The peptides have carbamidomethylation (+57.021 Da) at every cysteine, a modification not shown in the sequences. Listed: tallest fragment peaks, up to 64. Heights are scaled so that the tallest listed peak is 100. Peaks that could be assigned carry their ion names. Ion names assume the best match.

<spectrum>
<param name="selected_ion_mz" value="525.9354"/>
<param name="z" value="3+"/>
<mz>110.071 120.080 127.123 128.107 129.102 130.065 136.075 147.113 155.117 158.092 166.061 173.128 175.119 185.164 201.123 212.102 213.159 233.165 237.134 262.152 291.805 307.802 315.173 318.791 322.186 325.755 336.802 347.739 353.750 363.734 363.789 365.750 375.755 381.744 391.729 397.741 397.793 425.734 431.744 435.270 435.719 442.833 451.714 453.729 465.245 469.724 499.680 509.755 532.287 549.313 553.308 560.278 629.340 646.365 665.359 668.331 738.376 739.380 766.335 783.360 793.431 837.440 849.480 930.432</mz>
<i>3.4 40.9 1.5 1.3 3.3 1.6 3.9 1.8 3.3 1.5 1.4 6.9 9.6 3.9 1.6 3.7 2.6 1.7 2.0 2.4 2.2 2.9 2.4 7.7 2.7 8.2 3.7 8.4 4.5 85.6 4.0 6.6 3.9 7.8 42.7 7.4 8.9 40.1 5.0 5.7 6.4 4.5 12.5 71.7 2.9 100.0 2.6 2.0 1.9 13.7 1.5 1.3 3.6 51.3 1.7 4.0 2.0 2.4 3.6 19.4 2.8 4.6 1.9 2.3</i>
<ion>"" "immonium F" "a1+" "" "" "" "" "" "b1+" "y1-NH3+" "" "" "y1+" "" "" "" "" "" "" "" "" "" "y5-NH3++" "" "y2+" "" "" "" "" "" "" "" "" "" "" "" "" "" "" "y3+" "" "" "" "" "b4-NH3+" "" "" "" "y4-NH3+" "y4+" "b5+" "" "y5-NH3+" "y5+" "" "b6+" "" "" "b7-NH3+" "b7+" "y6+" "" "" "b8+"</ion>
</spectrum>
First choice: (+26.02)-KVNNADDFPNLFR
Assignment confidence: leaning
Next best: n/a

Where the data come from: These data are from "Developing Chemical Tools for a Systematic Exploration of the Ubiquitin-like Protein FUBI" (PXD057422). The material is from Homo sapiens. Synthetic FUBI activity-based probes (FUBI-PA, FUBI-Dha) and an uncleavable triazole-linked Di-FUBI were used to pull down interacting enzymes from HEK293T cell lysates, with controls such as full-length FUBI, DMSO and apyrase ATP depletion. Experimental condition: strain: HEK293T; material: cell lysate pulldown; extract: neutravidin affinity pulldown. The enzyme used for digestion was trypsin. The instrument in this experiment was Orbitrap Exploris 480. Fragments with a clear isotope pattern were recalculated as singly charged ions.